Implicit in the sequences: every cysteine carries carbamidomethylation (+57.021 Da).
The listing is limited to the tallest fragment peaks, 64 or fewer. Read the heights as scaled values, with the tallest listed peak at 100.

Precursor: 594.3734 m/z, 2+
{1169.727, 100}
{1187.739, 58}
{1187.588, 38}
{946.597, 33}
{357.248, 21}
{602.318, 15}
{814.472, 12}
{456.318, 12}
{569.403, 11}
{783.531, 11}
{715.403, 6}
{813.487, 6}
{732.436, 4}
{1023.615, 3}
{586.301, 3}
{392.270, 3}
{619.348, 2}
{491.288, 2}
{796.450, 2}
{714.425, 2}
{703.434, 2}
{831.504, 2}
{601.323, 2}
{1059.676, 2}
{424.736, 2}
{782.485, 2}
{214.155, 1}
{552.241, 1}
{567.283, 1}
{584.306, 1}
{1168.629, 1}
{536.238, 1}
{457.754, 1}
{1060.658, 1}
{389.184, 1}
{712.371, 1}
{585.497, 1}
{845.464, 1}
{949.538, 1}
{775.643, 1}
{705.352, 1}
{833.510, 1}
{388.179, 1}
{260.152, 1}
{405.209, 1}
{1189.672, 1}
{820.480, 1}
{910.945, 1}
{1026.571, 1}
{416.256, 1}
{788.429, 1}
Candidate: QLYK(hib)IVPIK [fairly high]
Chemical formula: C58H98N12O14
Calculated monoisotopic mass: 1186.7325 Da
Mass error: -0.3 ppm
Share of listed intensity explained: 55%
Bond coverage: 6 of 8
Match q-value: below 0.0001
Protein: Insulin-degrading enzyme (Ide, Q9JHR7)
Protein positions: 300-308
Species: Mus musculus
Order not shown by the fragments: P7-K9
Identified fragments:
{1169.727, 100} ?
{1187.739, 58} precursor
{1187.588, 38} ?
{946.597, 33} y7
{357.248, 21} y3
{602.318, 15} b4-NH3
{814.472, 12} b6-NH3
{456.318, 12} y4
{569.403, 11} y5
{783.531, 11} y6
{715.403, 6} b5-NH3
{813.487, 6} b6-H2O
{732.436, 4} b5
{1023.615, 3} b8-H2O
{586.301, 3} ?
{392.270, 3} y6++
{619.348, 2} b4
{491.288, 2} internal-LYK(hib)
{796.450, 2} ?
{714.425, 2} b5-H2O
{703.434, 2} ?
{831.504, 2} b6
{601.323, 2} b4-H2O
{1059.676, 2} y8
{424.736, 2} ?
{782.485, 2} ?
{214.155, 1} a2
{552.241, 1} ?
{567.283, 1} ?
{584.306, 1} ?
{1168.629, 1} ?
{536.238, 1} ?
{457.754, 1} ?
{1060.658, 1} ?
{389.184, 1} ?
{712.371, 1} ?
{585.497, 1} ?
{845.464, 1} ?
{949.538, 1} ?
{775.643, 1} ?
{705.352, 1} ?
{833.510, 1} ?
{388.179, 1} b3-NH3
{260.152, 1} ?
{405.209, 1} b3
{1189.672, 1} ?
{820.480, 1} ?
{910.945, 1} ?
{1026.571, 1} ?
{416.256, 1} b6++
{788.429, 1} ?

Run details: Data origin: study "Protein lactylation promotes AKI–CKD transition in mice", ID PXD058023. The sample under study is from Mus musculus. Experimental condition: material: kidney. Protease for the digest: trypsin. Analysis was carried out on timsTOF Pro. Note that fragments of known charge are reported as if singly charged.